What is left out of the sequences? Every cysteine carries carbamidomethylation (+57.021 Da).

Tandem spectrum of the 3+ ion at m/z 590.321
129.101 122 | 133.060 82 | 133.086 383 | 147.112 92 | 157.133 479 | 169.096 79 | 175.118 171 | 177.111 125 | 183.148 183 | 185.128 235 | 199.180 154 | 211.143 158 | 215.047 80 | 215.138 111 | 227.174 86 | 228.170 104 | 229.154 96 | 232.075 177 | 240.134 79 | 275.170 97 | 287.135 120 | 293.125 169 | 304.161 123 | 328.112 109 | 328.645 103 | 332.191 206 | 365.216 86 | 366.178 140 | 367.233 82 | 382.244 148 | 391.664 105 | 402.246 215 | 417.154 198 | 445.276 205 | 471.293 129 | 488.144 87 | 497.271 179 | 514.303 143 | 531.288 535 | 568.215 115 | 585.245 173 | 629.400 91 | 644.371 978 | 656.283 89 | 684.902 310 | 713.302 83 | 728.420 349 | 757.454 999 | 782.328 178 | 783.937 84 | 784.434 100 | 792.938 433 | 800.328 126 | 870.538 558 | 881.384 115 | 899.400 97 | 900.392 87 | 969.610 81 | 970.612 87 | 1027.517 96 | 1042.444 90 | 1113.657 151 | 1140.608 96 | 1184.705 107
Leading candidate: ACANPAAGSVILLENLR
How sure: good
Modifications: only the fixed ones | Calculated mass: 1767.9302 Da | Intensity explained: 49% | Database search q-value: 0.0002 | Taxon: Homo sapiens | Neutral mass: 1767.941 Da
Assignments:
175.118 → y1 +R
402.246 → y3 +NL
531.288 → y4 +E
644.371 → y5 +L
757.454 → y6 +L
870.538 → y7 +I
969.610 → y8 +V
1113.657 → y10 +GS
1184.705 → y11 +A
232.075 → b2 +AC
417.154 → b4 +AN
585.245 → b6 +PA
656.283 → b7 +A
713.302 → b8 +G
800.328 → b9 +S
899.400 → b10 +V
568.215 → b6-17
782.328 → b9-18
881.384 → b10-18
169.096 → internal PA
199.180 → internal IL-28
227.174 → internal IL
240.134 → internal PAA
287.135 → internal AAGS
970.612 → y8 M+1
Probably mixed in: ALESPERPFLAILGGAK [z=3] - y1 147.112, b2 185.128, y3 275.170, y4 332.191, y5 445.276, y7 629.400, b9 1027.517, b10 1140.608

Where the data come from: Sample organism: Homo sapiens. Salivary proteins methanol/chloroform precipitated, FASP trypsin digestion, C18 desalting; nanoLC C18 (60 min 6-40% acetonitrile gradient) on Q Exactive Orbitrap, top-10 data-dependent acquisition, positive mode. The sample: material: saliva. Digest: trypsin. Acquired on Q Exactive with HCD.